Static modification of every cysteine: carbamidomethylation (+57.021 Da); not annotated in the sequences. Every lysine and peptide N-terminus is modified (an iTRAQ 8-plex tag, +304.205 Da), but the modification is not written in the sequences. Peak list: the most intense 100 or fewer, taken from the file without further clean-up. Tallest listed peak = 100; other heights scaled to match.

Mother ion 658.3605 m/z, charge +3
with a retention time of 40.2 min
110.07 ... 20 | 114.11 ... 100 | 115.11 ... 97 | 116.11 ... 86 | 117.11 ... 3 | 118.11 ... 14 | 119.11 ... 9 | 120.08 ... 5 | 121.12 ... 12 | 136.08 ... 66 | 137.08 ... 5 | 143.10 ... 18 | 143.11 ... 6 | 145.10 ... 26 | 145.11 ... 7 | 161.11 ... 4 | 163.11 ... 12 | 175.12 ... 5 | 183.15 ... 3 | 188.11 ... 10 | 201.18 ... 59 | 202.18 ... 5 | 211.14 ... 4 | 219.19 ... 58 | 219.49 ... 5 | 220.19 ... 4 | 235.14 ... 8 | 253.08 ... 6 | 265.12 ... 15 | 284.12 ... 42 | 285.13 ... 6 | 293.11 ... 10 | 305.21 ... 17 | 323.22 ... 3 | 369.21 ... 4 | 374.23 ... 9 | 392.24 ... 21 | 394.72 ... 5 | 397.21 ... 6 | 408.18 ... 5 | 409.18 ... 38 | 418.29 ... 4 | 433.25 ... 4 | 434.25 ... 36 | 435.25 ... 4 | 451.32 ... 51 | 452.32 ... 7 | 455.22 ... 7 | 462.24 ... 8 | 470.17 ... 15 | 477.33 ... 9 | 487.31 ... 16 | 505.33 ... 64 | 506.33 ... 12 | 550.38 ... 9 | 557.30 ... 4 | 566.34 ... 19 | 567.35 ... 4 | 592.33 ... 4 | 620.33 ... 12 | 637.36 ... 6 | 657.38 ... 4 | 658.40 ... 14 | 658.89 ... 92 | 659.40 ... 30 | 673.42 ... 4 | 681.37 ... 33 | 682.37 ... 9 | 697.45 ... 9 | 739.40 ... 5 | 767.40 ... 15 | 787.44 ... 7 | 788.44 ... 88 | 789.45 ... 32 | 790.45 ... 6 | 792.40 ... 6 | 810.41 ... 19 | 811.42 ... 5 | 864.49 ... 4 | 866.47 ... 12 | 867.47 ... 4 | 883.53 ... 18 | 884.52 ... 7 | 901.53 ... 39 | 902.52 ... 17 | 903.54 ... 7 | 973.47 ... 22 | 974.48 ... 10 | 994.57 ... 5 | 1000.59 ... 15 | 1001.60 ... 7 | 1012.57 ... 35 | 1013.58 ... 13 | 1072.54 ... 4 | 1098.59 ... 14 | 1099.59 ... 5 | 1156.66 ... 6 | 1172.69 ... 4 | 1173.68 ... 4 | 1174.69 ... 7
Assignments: [(114.11, "reporter ion"), (115.11, "reporter ion"), (116.11, "reporter ion"), (117.11, "reporter ion"), (118.11, "reporter ion"), (119.11, "reporter ion"), (121.12, "reporter ion"), (136.08, "immonium Y"), (137.08, "immonium Y isotope"), (183.15, "internal-IP-CO"), (211.14, "internal-IP"), (265.12, "internal-YE-CO"), (284.12, "internal-PAD"), (285.13, "internal-PAD isotope"), (293.11, "internal-YE"), (305.21, "cleaved tag"), (392.24, "b1"), (397.21, "internal-IPAD"), (451.32, "y1"), (452.32, "y1 isotope"), (477.33, "a2"), (487.31, "b2-H2O"), (505.33, "b2"), (506.33, "b2 isotope"), (566.34, "y2"), (567.35, "y2 isotope"), (673.42, "b4"), (681.37, "y3"), (682.37, "y3 isotope"), (788.44, "b5"), (789.45, "b5 isotope"), (790.45, "b5 2nd isotope"), (792.40, "y4-H2O"), (810.41, "y4"), (811.42, "y4 isotope"), (901.53, "b6"), (902.52, "b6 isotope"), (973.47, "y5"), (974.48, "y5 isotope"), (1000.59, "b7"), (1001.60, "b7 isotope"), (1072.54, "y6")]
Candidates, best first:
#1 SIPADIVYEDDK (0.99)
Mods: only the fixed ones; Precursor error: -0.9 ppm; Matched intensity: 57%; Protein match: Putative histidine triad nucleotide-binding protein 2, mitochondrial-like (C7M84_008696, A0A3R7MYQ8); Location: 70-81; Protein's organism: Penaeus vannamei; Neutral mass: 1972.060 Da; Order taken from the database: P3-A4

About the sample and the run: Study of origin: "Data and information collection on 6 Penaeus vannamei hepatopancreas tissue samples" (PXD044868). Derived from Penaeus vannamei. Conditions of this sample: material: hepatopancreas; treatment: white spot syndrome virus infection; time: 12 h post infection. The digestion used trypsin. MS/MS acquired on Q Exactive HF.